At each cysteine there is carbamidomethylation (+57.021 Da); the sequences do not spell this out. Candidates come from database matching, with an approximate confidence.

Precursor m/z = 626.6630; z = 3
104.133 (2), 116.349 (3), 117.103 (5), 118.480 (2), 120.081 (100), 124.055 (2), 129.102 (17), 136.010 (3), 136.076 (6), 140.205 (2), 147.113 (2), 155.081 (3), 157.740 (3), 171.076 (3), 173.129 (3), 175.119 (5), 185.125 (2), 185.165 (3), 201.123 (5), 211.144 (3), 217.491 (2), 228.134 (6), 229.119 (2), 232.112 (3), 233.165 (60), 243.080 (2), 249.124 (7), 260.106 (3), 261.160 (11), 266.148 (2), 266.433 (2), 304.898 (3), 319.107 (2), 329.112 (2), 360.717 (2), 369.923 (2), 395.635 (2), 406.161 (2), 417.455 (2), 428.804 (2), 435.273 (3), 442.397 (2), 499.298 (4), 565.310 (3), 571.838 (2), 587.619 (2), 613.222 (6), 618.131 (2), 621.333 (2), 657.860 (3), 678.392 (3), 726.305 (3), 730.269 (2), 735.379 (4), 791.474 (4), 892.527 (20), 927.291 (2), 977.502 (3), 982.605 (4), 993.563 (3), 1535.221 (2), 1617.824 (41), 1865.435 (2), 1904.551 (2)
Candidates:
1. FISSEGDHITLLNIYR, probability 99%
PTMs: none
Mass error: -0.6 ppm
Share of listed intensity explained: 65%
Bonds covered: 8 of 15
From protein: ATP-dependent RNA helicase DHX33 (Dhx33, Q80VY9)
Organism: Mus musculus
Order not fixed by the main ion series: F1-I2, S3-E5, G6-D7, H8-I9, N13-Y15
Ions assigned: 120.081 [Imm-F] | 136.076 [Imm-Y] | 173.129 [int(IS-28)] | 175.119 [y1] | 201.123 [int(IS)] | 228.134 [int(LN)] | 233.165 [a2] | 261.160 [b2] | 565.310 [y4] | 571.838 [y9^2] | 657.860 [y11^2] | 678.392 [y5] | 791.474 [y6] | 892.527 [y7] | 1617.824 [y14]

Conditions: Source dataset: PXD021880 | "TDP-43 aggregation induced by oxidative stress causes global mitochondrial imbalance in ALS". This one is from Mus musculus. The digest was prepared with trypsin. The experiment used Q Exactive HF as its mass spectrometer. Charge deconvolution was applied to those fragments whose charge was readable.